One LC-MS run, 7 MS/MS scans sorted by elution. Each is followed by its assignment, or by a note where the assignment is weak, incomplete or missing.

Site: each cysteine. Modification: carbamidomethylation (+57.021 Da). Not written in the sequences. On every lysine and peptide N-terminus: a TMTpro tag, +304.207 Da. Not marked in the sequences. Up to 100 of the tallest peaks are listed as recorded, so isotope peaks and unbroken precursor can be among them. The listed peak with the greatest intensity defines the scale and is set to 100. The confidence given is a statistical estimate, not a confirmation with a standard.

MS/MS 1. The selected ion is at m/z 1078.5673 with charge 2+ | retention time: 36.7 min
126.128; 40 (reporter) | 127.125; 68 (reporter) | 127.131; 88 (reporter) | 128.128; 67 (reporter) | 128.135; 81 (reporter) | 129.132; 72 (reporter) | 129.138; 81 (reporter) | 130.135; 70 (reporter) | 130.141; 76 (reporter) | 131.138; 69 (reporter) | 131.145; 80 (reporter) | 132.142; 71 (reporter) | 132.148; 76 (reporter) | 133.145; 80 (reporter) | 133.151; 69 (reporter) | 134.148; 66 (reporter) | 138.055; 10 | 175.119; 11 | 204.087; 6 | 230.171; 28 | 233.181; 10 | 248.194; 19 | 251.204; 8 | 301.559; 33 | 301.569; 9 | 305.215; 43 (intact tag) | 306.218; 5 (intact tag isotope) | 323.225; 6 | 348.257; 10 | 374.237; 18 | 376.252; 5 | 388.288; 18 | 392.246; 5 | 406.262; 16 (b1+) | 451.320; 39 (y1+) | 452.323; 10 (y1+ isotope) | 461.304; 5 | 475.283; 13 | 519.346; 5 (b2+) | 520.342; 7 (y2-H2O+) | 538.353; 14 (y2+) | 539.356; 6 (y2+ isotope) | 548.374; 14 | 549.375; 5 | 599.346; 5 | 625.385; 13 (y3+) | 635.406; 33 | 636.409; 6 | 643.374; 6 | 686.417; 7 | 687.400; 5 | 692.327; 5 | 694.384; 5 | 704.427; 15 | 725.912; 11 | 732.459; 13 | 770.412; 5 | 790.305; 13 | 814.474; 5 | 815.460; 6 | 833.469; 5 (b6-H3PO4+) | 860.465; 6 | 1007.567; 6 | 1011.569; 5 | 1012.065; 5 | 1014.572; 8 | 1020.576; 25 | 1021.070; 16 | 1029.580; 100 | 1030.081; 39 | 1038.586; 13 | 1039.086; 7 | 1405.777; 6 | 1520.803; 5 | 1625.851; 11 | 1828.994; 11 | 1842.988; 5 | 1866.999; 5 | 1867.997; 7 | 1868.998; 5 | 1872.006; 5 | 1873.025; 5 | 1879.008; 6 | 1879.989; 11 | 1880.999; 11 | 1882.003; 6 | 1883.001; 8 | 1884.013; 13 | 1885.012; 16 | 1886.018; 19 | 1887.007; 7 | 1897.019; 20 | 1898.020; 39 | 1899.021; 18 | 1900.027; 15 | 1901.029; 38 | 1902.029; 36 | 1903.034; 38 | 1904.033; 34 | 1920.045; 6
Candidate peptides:
  TLTS[+79.9663]GSRESNISSK selected as M+1 (confidence 0.45)
  TLTSGS[+79.9663]RESNISSK selected as M+1 (confidence 0.20)
  TLTSGSRES[+79.9663]NISSK selected as M+1 (confidence 0.15)
  something unlisted (confidence 0.20)
Measured neutral mass: 2155.120 Da (M+1 peak)

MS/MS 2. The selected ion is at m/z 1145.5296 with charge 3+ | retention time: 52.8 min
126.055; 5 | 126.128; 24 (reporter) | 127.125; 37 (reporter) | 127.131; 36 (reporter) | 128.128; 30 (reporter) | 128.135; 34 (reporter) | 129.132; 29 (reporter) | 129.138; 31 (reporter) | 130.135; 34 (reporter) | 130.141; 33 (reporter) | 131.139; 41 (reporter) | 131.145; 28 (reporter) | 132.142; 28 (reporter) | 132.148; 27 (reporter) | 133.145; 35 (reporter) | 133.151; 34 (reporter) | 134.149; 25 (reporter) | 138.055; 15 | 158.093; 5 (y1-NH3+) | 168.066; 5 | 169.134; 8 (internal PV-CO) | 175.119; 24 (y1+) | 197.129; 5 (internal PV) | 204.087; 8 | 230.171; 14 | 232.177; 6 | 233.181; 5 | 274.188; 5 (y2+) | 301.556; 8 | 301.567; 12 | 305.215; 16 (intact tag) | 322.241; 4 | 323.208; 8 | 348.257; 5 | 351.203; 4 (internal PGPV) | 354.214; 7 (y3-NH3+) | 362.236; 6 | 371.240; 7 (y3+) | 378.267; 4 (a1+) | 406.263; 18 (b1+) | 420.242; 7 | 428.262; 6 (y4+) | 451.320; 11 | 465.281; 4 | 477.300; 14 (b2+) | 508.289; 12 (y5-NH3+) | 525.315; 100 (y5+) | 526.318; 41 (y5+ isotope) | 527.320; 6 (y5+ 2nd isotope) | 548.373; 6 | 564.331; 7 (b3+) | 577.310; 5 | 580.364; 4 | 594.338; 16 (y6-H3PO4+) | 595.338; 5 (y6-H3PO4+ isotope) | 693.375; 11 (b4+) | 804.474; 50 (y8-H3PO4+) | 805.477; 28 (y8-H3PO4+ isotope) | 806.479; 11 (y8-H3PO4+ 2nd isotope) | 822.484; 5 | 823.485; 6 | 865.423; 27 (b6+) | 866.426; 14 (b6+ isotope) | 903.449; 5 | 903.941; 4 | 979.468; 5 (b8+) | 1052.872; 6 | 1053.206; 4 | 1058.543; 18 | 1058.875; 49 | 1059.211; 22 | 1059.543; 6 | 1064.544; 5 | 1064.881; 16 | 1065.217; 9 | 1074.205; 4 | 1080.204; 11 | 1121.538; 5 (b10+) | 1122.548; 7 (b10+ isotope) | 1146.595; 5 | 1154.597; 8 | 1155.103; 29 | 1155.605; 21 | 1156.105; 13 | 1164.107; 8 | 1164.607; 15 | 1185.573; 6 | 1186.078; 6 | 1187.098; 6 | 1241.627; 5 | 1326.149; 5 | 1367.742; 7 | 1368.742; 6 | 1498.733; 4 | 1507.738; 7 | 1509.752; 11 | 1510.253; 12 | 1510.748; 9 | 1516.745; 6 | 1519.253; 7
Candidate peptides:
  TASEGDGGAAGGAGTAGGRPM[+15.9949]SVAGS[+79.9663]PLS[+79.9663]PGPVR selected as M+2 (confidence 0.80)
  TASEGDGGAAGGAGTAGGRPM[+15.9949]S[+79.9663]VAGS[+79.9663]PLSPGPVR selected as M+2 (confidence 0.10)
  TASEGDGGAAGGAGTAGGRPM[+15.9949]S[+79.9663]VAGSPLS[+79.9663]PGPVR selected as M+2 (confidence 0.05)
Protein: Insulin receptor substrate 2 (Irs2, P81122) | Location: 360-393 | Measured neutral mass: 3433.567 Da (M+2 peak)

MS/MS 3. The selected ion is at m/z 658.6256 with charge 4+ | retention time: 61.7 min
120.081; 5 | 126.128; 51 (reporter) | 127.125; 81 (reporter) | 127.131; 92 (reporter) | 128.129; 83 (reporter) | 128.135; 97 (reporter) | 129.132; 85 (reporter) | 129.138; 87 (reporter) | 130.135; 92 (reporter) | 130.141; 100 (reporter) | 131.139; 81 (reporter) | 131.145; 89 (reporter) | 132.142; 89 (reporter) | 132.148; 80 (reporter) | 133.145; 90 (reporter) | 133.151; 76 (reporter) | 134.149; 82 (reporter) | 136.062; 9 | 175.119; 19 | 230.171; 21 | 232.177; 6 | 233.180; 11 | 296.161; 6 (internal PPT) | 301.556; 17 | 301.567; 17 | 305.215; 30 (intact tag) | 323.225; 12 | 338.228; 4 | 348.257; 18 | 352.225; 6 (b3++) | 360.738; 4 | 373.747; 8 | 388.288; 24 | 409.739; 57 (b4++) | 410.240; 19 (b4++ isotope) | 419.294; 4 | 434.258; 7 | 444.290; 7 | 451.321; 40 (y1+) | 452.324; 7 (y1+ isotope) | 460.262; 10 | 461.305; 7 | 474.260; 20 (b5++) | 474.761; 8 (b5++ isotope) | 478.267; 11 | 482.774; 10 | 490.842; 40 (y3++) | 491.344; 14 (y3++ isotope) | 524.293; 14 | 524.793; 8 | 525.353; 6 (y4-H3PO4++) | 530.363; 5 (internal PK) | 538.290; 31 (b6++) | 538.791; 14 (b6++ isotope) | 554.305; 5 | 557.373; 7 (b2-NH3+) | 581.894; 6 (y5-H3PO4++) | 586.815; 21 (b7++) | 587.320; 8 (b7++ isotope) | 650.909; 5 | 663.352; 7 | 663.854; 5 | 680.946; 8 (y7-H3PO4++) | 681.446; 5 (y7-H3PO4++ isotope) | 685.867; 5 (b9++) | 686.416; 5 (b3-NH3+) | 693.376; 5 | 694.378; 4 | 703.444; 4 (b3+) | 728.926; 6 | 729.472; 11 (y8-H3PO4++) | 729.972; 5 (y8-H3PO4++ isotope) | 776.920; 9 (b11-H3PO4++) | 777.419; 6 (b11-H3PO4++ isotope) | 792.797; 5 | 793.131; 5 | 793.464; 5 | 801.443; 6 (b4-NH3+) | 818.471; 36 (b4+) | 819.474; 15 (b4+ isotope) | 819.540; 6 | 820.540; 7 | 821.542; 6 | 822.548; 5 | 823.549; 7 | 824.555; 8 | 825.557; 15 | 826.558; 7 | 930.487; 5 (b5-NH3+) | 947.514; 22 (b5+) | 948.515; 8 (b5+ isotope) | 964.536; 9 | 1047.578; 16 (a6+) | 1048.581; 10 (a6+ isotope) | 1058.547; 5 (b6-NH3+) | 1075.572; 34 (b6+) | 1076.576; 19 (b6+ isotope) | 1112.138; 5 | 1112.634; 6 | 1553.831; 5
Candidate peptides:
  RLEDEQPPTLS[+79.9663]PKK selected as M+1 (confidence 0.98)
Intensity explained: 83% | Protein: Calcium-activated potassium channel subunit alpha-1 (Kcnma1, Q08460) | Location: 701-714 | Measured neutral mass: 2630.473 Da (M+1 peak)

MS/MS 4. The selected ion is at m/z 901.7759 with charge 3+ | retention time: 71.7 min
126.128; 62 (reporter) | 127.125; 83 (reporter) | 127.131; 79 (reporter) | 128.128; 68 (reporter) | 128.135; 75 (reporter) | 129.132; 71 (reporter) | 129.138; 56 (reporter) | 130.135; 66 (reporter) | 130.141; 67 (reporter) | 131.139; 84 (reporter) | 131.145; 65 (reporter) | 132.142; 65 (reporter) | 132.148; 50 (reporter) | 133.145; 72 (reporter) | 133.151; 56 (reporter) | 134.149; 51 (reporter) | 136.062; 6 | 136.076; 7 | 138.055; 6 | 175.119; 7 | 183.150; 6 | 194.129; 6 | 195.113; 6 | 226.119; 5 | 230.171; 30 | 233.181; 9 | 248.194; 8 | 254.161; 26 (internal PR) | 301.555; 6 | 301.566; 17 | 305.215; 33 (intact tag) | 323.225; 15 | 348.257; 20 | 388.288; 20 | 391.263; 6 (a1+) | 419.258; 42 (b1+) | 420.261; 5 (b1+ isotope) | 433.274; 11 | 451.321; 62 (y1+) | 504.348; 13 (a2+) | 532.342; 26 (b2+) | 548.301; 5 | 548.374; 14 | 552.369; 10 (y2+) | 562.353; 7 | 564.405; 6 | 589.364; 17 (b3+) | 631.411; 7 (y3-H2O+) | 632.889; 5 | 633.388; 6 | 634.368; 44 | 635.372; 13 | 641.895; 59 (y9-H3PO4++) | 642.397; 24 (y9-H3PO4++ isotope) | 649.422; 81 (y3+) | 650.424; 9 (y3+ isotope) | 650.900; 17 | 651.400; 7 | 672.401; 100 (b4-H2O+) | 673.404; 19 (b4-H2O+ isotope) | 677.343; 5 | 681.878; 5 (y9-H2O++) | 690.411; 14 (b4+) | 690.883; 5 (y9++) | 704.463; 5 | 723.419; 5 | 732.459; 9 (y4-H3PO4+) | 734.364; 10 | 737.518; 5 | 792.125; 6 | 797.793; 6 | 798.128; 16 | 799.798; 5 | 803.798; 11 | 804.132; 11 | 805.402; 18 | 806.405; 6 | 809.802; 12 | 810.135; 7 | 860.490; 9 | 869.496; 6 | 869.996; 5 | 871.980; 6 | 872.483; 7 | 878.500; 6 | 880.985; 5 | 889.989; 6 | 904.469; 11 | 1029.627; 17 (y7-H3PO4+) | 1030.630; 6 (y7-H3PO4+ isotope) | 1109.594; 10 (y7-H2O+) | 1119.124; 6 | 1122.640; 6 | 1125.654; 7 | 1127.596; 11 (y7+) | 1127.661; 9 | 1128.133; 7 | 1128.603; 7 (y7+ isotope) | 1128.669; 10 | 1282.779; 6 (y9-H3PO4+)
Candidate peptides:
  NLGTPTS[+79.9663]ST[+79.9663]PRPSIT[+79.9663]PTK (confidence 0.35)
  NLGTPT[+79.9663]SST[+79.9663]PRPSIT[+79.9663]PTK (confidence 0.30)
  NLGTPTSS[+79.9663]T[+79.9663]PRPSIT[+79.9663]PTK (confidence 0.10)
  NLGT[+79.9663]PTSST[+79.9663]PRPSIT[+79.9663]PTK (confidence 0.05)
  something unlisted (confidence 0.20)
Measured neutral mass: 2702.306 Da

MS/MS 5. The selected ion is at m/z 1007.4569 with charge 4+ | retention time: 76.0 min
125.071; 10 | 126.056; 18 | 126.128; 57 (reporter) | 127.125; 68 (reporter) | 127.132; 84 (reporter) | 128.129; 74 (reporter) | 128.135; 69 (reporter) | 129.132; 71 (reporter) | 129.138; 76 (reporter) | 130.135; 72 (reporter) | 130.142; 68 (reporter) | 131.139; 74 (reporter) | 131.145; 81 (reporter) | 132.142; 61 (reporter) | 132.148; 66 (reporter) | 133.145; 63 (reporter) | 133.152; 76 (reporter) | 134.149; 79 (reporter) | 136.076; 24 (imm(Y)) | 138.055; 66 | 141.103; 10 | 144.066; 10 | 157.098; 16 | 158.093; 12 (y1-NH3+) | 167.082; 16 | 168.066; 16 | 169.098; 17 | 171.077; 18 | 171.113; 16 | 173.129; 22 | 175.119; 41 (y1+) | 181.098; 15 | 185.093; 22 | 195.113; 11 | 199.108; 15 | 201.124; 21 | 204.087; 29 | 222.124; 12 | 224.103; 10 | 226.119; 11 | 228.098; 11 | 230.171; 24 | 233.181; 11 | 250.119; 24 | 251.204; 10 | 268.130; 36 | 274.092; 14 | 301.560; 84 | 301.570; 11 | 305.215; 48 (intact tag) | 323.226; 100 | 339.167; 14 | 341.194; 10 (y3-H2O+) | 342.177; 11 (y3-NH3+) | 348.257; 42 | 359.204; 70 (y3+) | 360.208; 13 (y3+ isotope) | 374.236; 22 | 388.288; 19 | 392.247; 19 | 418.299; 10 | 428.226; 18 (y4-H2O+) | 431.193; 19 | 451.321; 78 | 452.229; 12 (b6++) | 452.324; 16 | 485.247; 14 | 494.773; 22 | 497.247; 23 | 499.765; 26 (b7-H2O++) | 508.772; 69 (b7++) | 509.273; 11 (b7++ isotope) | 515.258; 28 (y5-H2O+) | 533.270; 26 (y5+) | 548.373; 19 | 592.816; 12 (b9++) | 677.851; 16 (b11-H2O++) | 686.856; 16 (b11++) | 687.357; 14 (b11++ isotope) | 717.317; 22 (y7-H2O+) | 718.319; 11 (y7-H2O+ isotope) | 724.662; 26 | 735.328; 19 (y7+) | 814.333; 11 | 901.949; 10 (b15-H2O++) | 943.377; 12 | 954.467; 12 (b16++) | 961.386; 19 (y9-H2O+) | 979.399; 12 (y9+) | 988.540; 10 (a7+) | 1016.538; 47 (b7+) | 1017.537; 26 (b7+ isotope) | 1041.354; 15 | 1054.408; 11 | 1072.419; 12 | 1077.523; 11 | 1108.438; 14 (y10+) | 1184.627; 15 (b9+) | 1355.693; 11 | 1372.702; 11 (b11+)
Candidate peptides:
  GEHSSTLPASTPSYTSGTS[+79.9663]PTSLSSLEEDSDSSPSR selected as M+1 (confidence 0.30)
  GEHSSTLPASTPSYTSGTSPTSLSSLEEDSDSS[+79.9663]PSR selected as M+1 (confidence 0.20)
  GEHSSTLPASTPSYTSGTSPTSLS[+79.9663]SLEEDSDSSPSR selected as M+1 (confidence 0.10)
  GEHSSTLPASTPSYTSGTSPTS[+79.9663]LSSLEEDSDSSPSR selected as M+1 (confidence 0.05)
  something unlisted (confidence 0.35)
Measured neutral mass: 4025.798 Da (M+1 peak)

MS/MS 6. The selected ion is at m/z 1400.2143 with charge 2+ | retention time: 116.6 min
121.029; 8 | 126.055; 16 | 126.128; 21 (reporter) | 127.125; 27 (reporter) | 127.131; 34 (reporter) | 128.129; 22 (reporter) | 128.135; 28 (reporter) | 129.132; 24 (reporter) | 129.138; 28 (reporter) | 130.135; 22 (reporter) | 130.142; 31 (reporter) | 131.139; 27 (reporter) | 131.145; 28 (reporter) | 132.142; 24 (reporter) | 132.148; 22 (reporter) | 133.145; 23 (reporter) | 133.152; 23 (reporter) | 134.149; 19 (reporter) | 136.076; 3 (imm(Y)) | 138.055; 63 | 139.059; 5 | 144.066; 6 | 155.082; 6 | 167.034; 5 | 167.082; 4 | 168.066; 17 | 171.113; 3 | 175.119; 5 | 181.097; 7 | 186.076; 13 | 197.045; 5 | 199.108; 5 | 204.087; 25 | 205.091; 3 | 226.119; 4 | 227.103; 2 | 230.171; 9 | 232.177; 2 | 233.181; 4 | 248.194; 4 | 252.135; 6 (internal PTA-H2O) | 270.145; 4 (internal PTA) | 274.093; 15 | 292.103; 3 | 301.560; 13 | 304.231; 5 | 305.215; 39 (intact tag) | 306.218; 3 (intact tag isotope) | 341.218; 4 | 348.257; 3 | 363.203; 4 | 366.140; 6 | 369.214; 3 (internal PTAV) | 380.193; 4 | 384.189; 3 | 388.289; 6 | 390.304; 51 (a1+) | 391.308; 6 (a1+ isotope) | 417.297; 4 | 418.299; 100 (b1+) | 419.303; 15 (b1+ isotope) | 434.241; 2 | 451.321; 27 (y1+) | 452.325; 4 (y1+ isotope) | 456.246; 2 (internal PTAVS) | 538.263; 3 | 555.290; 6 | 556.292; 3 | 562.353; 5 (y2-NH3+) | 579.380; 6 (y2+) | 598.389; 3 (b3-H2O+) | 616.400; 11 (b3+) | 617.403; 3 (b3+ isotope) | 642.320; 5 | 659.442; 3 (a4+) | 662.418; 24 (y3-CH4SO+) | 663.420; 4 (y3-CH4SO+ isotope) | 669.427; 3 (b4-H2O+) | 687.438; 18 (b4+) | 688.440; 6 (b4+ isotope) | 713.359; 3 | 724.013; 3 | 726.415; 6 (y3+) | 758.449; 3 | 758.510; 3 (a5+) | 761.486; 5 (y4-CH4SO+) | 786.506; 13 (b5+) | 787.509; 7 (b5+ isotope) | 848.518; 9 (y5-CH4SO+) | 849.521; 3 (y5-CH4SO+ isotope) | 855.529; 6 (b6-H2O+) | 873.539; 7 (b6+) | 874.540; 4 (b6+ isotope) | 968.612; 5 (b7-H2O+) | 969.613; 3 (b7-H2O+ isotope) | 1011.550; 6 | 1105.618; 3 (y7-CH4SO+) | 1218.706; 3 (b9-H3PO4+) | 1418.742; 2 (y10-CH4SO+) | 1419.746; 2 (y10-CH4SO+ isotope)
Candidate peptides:
  LPTAVSLYS[+79.9663]PTDEQSVM[+15.9949]QK selected as M+1 (confidence 0.90)
  LPTAVSLYSPT[+79.9663]DEQSVM[+15.9949]QK selected as M+1 (confidence 0.05)
Intensity explained: 72% | Protein: Protein piccolo (Pclo, Q9QYX7) | Location: 1821-1839 | Measured neutral mass: 2798.414 Da (M+1 peak)

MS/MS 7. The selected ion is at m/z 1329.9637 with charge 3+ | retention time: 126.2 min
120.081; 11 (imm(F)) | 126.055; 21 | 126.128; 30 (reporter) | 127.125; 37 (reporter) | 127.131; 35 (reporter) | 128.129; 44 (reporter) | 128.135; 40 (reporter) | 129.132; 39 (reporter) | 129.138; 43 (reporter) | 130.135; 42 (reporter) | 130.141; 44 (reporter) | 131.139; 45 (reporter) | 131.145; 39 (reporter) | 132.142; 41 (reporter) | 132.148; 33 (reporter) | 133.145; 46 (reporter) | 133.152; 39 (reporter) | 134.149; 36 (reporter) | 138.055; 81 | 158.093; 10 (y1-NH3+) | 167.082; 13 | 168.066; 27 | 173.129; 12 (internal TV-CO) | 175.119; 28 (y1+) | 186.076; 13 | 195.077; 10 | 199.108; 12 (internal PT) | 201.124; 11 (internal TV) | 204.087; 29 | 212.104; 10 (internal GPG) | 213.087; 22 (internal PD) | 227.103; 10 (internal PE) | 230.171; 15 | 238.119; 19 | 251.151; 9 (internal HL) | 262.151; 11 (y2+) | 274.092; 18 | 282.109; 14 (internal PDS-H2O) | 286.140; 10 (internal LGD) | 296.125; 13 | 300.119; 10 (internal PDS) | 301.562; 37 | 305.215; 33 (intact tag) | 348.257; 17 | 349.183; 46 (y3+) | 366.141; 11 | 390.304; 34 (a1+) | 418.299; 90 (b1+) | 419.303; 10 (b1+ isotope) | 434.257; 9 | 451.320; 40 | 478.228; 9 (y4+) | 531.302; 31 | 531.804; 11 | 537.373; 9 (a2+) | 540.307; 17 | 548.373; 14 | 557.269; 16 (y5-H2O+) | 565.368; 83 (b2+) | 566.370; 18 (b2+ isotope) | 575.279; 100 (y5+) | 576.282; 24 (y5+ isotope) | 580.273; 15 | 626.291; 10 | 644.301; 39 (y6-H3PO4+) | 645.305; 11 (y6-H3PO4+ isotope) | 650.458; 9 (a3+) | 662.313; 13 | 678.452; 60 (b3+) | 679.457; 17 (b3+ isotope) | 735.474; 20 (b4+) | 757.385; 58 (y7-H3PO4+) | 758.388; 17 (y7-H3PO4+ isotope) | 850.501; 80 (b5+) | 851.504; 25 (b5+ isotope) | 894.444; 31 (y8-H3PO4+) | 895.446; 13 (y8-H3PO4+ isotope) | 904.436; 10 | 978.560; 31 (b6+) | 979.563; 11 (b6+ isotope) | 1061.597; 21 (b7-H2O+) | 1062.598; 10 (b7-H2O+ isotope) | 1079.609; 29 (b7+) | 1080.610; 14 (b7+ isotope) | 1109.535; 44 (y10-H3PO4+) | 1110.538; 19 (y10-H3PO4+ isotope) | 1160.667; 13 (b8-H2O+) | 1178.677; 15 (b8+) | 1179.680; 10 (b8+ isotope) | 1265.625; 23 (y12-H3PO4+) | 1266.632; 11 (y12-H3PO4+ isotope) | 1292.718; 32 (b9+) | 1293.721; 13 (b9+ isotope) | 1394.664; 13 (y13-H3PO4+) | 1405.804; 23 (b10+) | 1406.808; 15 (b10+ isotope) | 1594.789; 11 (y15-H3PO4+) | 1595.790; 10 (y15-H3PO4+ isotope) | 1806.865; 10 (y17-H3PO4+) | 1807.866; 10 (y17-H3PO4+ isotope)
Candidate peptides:
  LFLGDQTVNLPTSGPGT[+79.9663]PDSIEGVSQHLS[+79.9663]PESSR selected as M+1 (confidence 0.70)
  LFLGDQTVNLPTS[+79.9663]GPGTPDSIEGVSQHLS[+79.9663]PESSR selected as M+1 (confidence 0.15)
  LFLGDQTVNLPT[+79.9663]SGPGTPDSIEGVSQHLS[+79.9663]PESSR selected as M+1 (confidence 0.10)
Protein: Bridge-like lipid transfer protein family member 1 (Bltp1, A2AAE1) | Location: 4280-4313 | Measured neutral mass: 3986.869 Da (M+1 peak)

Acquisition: Species: Mus musculus. Sample details: material: brain. enzyme=trypsin. Instrument: Q Exactive HF (fragmentation by HCD).